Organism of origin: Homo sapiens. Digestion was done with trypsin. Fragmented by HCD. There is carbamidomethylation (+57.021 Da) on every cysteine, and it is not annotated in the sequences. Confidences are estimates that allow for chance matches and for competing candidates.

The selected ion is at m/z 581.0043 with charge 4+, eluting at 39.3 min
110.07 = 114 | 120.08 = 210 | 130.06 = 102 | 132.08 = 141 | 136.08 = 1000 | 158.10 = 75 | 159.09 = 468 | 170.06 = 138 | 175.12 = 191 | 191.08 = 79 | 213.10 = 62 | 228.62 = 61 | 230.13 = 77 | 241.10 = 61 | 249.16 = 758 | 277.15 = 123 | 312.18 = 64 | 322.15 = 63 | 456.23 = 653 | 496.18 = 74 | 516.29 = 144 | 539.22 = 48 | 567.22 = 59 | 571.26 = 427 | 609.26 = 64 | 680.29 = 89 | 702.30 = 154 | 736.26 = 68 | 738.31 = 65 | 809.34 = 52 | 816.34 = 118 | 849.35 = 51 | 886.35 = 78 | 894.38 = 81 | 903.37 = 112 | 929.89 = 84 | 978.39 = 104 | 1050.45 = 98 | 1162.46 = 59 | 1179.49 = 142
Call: LYWADENHIEFSNMDGSHR
Chance of being right: 99%
Mods: none | Formula: C101H141N29O33S | Monoisotopic mass: 2319.9967 Da | Precursor error: -3.7 ppm | Species: Homo sapiens | Order not fixed by the main ion series: L1-Y2, D5-I9, G16-S17
Peak annotations:
175.12	y1
312.18	y2
456.23	y4
228.62	y4^2
571.26	y5
702.30	y6
816.34	y7
903.37	y8
1050.45	y9
1179.49	y10
894.38	y15^2
929.89	y16^2
277.15	b2
886.35	y8-17
1162.46	y10-17
249.16	a2
496.18	int. DENH
110.07	Imm-H
120.08	Imm-F
136.08	Imm-Y
159.09	Imm-W